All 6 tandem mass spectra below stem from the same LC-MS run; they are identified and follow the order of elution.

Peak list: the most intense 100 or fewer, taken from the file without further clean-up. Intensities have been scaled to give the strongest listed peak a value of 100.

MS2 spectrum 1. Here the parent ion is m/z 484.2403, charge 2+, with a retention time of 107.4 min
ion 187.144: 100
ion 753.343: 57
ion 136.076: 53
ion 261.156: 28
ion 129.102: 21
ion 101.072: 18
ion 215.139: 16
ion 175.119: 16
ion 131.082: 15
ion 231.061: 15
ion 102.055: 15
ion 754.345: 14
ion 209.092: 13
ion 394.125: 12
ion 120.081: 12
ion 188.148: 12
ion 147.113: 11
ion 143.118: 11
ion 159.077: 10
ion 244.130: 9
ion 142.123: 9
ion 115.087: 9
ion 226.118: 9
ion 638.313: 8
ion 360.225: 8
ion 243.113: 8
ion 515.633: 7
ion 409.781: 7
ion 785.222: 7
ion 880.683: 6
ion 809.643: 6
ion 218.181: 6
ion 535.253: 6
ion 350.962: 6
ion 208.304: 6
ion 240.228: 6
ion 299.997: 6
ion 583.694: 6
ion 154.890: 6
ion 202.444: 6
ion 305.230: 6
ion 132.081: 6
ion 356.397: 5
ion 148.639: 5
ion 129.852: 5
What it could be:
- TLDDYVNK [near certain, 99%]
Matched intensity: 59%; From protein: Bm4759 (Bm4759, A0A0K0JG16)
Peak identities:
mz,ion
129.102,y1-H2O
136.076,imm(Y)
147.113,y1
187.144,a2
188.148,a2 iso1
215.139,b2
231.061,int. DD
244.130,y2-NH3
261.156,y2
360.225,y3
394.125,int. DDY
638.313,y5
753.343,y6
754.345,y6 iso1

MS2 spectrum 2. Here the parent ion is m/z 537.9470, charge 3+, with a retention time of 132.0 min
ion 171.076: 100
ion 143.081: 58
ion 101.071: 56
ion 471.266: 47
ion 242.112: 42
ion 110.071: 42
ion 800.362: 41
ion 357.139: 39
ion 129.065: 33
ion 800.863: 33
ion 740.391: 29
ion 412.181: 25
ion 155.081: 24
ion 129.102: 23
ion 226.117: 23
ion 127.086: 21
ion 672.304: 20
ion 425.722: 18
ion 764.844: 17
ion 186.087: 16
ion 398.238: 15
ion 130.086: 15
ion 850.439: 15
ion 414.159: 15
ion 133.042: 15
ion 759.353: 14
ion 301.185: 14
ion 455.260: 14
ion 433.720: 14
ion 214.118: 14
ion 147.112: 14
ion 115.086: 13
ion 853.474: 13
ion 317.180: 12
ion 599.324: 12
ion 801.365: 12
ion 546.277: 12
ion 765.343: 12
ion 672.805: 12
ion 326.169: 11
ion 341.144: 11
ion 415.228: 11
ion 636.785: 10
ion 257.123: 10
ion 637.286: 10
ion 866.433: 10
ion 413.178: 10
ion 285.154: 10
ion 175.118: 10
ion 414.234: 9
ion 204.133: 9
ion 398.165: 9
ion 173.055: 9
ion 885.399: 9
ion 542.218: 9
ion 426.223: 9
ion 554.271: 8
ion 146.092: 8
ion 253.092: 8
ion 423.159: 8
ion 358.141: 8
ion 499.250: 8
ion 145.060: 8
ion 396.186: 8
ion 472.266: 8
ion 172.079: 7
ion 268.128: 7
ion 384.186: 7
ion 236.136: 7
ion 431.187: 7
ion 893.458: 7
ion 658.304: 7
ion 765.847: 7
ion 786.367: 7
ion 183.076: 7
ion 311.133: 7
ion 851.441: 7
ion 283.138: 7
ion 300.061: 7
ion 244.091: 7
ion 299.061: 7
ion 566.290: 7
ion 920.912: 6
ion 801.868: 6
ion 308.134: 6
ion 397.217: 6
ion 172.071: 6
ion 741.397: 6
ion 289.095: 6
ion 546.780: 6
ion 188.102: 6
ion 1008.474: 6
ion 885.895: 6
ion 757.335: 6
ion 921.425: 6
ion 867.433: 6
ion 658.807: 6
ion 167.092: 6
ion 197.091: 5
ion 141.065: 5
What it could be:
- KGQTPLDIC(cam)QPQAR [very likely, 90%]
Matched intensity: 16%; From protein: BMA-PAT-4 (bma-pat-4, A0A0H5S8R0)
Peak identities:
mz,ion
101.071,imm(Q)
133.042,imm(C(cam))
175.118,y1
236.136,y4^2+
397.217,b4-H2O
415.228,b4
471.266,y4
472.266,y4 iso1
599.324,y5
740.391,b7
741.397,b7 iso1
759.353,y6
853.474,b8

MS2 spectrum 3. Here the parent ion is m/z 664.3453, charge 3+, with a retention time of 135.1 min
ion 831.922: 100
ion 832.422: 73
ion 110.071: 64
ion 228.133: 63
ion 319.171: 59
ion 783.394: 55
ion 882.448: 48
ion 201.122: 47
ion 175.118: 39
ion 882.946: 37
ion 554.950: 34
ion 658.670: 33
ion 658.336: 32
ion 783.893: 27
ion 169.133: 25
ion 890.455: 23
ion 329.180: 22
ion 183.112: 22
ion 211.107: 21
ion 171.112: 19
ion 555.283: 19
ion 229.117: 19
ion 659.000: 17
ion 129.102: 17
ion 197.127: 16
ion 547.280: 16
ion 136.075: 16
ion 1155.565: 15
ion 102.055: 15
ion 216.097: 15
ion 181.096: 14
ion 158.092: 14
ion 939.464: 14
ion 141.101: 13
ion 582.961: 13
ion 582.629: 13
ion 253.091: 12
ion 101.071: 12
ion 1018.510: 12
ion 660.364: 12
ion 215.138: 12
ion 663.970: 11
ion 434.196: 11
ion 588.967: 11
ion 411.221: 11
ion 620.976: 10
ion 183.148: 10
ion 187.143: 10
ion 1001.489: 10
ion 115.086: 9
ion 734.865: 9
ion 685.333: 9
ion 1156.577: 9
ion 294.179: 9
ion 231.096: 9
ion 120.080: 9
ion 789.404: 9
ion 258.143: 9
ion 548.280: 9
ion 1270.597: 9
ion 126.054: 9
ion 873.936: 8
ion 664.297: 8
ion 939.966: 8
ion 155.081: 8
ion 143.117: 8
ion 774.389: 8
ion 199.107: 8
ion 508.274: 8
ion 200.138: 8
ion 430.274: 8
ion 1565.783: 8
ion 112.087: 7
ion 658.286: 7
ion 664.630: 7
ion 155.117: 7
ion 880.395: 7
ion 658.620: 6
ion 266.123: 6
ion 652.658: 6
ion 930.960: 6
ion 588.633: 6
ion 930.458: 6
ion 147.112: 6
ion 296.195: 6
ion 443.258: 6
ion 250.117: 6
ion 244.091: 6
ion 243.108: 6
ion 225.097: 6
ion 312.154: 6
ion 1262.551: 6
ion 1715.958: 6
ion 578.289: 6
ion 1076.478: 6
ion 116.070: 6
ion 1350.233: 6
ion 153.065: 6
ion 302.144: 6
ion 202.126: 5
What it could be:
- INTPPVVDHQTEIIDSGR [near certain, 99%]
Matched intensity: 80%; From protein: Bm11058 (Bm11058, A0A0K0IQH3)
Peak identities:
mz,ion
101.071,imm(Q)
102.055,imm(E)
110.071,imm(H)
112.087,imm(R-NH3)
158.092,y1-NH3
169.133,int. PV-CO
171.112,int. TP-CO
175.118,y1
181.096,int. TP-H2O
197.127,int. PV
199.107,int. TP
200.138,a2
201.122,int. ID-CO
202.126,int. ID-CO iso1
211.107,b2-NH3
216.097,int. NT
225.097,int. DH-CO
228.133,b2
229.117,int. ID
231.096,int. TE
253.091,int. DH
266.123,int. HQ
294.179,int. PPV
296.195,int. PVV
302.144,y3-NH3
312.154,b3-NH3
319.171,y3
329.180,b3
411.221,int. PVVD
434.196,y4
508.274,int. PPVVD
547.280,y5
548.280,int. PVVDH
554.950,y15^3+
555.283,y15^3+ iso1
578.289,y10^2+
588.633,y16^3+
588.967,y16^3+ iso1
658.336,precursor-H2O^3+
658.670,precursor-H2O^3+ iso1
659.000,precursor-H2O^3+ iso2
660.364,y6
685.333,y12^2+
734.865,y13^2+
774.389,y14-H2O^2+
783.394,y14^2+
783.893,y14^2+ iso1
789.404,y7
831.922,y15^2+
832.422,y15^2+ iso1
873.936,y16-NH3^2+
882.448,y16^2+
882.946,y16^2+ iso1
890.455,y8
930.458,y17-H2O^2+
930.960,y17-H2O^2+ iso1
939.464,y17^2+
939.966,y17^2+ iso1
1001.489,y9-NH3
1018.510,y9
1155.565,y10
1156.577,y10 iso1
1270.597,y11
1565.783,y14

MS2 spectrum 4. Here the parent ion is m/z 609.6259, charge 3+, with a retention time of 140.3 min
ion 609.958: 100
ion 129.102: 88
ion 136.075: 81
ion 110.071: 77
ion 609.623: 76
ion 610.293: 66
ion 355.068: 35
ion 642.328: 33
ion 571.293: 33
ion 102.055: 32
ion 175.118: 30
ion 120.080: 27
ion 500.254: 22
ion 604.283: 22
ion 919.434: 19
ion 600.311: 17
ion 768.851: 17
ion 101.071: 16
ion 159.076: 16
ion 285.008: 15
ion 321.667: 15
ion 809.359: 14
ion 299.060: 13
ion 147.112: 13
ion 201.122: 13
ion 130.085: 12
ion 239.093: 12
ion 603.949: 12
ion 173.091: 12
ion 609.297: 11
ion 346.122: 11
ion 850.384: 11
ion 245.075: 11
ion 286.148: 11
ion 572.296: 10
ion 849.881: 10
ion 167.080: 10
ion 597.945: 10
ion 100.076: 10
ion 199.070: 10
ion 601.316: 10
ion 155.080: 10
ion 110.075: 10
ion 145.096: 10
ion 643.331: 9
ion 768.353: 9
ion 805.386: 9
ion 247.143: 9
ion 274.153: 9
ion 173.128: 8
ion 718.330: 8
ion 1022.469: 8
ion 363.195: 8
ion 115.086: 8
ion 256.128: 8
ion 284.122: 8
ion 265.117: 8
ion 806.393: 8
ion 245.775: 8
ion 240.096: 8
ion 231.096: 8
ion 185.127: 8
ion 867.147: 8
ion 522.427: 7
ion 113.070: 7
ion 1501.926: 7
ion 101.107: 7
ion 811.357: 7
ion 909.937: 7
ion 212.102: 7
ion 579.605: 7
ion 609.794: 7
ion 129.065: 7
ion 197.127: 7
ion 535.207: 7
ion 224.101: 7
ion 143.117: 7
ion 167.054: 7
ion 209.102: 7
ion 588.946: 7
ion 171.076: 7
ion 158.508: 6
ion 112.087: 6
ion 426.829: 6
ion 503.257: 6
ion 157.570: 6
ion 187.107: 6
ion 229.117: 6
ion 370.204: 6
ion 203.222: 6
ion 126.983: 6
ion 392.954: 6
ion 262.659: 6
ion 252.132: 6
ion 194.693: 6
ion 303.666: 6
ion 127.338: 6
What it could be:
- KYTATEDVNYAAHTSR [near certain, 99%]
Matched intensity: 51%
Peak identities:
mz,ion
101.107,a1
102.055,imm(E)
110.071,imm(H)
112.087,imm(R-NH3)
136.075,imm(Y)
175.118,y1
274.153,b2-H2O
286.148,y5^2+
321.667,y6^2+
346.122,int. TED
363.195,y3
500.254,y4
571.293,y5
572.296,y5 iso1
603.949,precursor-NH3^3+
604.283,precursor-NH3^3+ iso1
609.623,precursor^3+
609.958,precursor^3+ iso1
610.293,precursor^3+ iso2
642.328,y6
643.331,y6 iso1
768.353,y14^2+
805.386,y7
806.393,y7 iso1
809.359,b7
849.881,y15^2+
850.384,y15^2+ iso1
919.434,y8
1022.469,b9

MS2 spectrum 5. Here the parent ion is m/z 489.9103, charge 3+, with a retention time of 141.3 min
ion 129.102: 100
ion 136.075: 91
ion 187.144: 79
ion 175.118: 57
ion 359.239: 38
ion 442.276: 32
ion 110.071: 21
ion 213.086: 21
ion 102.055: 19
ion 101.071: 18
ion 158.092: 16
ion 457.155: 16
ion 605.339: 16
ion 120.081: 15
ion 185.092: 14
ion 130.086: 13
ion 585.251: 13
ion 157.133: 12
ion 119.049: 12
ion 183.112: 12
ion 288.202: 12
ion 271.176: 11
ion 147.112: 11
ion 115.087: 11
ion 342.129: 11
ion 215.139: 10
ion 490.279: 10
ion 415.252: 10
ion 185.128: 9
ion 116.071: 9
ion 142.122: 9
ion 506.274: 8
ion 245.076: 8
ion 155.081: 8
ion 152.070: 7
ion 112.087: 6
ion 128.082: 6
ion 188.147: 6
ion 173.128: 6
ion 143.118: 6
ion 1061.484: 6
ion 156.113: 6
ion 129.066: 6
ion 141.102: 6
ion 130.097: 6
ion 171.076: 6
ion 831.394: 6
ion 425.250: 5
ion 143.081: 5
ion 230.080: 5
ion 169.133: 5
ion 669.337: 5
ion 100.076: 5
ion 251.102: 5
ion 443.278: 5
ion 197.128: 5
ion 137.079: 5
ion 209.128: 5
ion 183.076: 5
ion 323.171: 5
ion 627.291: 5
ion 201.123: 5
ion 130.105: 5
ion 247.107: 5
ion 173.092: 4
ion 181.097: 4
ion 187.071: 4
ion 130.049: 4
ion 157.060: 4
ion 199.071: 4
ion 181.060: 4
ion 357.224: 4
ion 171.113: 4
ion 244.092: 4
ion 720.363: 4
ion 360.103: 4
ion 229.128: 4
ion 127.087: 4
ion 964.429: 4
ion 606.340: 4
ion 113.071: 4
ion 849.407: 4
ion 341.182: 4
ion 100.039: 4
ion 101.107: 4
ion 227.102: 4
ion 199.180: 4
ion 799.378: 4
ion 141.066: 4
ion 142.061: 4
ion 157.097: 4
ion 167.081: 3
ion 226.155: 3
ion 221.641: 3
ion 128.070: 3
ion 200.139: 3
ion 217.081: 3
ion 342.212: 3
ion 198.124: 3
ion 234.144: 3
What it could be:
- TIKPDEDYM(ox)ALR [near certain, 99%]
Matched intensity: 47%
Peak identities:
mz,ion
101.107,imm(K)
102.055,imm(E)
112.087,imm(R-NH3)
136.075,imm(Y)
137.079,imm(Y) iso1
158.092,y1-NH3
175.118,y1
187.144,a2
188.147,a2 iso1
197.128,b2-H2O
215.139,b2
271.176,y2-NH3
288.202,y2
341.182,int. KPD
342.129,int. PDE
342.212,y3-NH3
359.239,y3
360.103,int. DED
442.276,y4-CH4SO
443.278,y4-CH4SO iso1
457.155,int. PDED
506.274,y4
605.339,y5-CH4SO
606.340,y5-CH4SO iso1
627.291,y10^2+
669.337,y5
720.363,y6-CH4SO
799.378,b7
849.407,y7-CH4SO
964.429,y8-CH4SO
1061.484,y9-CH4SO

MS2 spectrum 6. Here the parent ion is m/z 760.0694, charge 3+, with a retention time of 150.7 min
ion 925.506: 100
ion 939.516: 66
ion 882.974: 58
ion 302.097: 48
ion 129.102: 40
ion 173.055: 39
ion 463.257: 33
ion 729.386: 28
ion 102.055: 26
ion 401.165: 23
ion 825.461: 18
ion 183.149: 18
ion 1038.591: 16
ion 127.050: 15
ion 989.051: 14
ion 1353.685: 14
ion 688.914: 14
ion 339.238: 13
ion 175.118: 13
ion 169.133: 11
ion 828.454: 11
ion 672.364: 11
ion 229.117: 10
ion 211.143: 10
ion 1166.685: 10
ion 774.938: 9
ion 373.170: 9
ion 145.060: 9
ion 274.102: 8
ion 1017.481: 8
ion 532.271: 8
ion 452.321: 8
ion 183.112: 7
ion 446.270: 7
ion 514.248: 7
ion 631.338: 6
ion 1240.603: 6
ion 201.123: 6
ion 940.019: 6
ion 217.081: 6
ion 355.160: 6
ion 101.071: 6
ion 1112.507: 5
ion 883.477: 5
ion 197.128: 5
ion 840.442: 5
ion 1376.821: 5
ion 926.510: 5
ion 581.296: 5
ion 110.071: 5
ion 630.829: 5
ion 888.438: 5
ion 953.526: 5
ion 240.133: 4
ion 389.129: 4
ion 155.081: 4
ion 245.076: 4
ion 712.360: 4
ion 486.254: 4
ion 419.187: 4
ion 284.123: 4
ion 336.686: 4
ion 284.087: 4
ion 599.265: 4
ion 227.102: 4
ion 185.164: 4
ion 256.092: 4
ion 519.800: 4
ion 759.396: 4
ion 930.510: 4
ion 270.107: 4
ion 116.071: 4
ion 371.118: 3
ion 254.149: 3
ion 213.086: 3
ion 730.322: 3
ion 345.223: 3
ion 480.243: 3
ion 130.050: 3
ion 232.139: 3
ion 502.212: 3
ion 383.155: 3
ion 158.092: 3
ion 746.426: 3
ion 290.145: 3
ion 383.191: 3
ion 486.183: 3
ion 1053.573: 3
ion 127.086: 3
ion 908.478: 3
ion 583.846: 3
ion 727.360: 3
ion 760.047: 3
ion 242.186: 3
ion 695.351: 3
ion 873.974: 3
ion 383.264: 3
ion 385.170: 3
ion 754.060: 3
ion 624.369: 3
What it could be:
- GDEVIDTGDPIKIPVGPETLGR [near certain, 99%]
Matched intensity: 82%; From protein: ATP synthase subunit beta (bma-atp-2, A0A0H5SQ34)
Peak identities:
mz,ion
102.055,imm(E)
127.086,int. GP-CO
145.060,a2
155.081,int. GP
158.092,y1-NH3
169.133,int. PV-CO
173.055,b2
175.118,y1
183.149,int. PI-CO
197.128,int. PV
201.123,int. EV-CO
211.143,int. PI
213.086,int. DP
217.081,int. DT
227.102,int. PE
229.117,int. EV
232.139,y2
242.186,int. IK
245.076,int. DE
254.149,int. PVG
270.107,int. GDP
274.102,a3
284.087,b3-H2O
284.123,int. GPE
302.097,b3
336.686,y6^2+
339.238,int. PIK
345.223,y3
373.170,a4
383.155,b4-H2O
383.191,int. GDPI
385.170,int. GPET
389.129,int. DTGD
401.165,b4
446.270,y4
452.321,int. PIKI
463.257,y9^2+
480.243,int. PVGPE
486.254,a5
514.248,b5
519.800,y10^2+
583.846,y11^2+
672.364,y6
688.914,y13^2+
712.360,y7-NH3
729.386,y7
730.322,b7
746.426,y14^2+
754.060,precursor-H2O^3+
774.938,y15^2+
825.461,y16^2+
828.454,y8
873.974,y17-H2O^2+
882.974,y17^2+
883.477,y17^2+ iso1
908.478,y9-NH3
925.506,y9
926.510,y9 iso1
930.510,y18-H2O^2+
939.516,y18^2+
940.019,y18^2+ iso1
989.051,y19^2+
1038.591,y10
1053.573,y20^2+
1112.507,b11
1166.685,y11
1240.603,b12
1353.685,b13
1376.821,y13

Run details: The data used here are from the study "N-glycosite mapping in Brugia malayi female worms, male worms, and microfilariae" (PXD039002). Sample species: Brugia malayi. Sample conditions: material: whole worms; time: adult male; treatment: PNGase F deglycosylation in 18O water; extract: total tryptic peptides (no enrichment). Digestion: trypsin. The mass spectrometer used for acquisition was Q Exactive.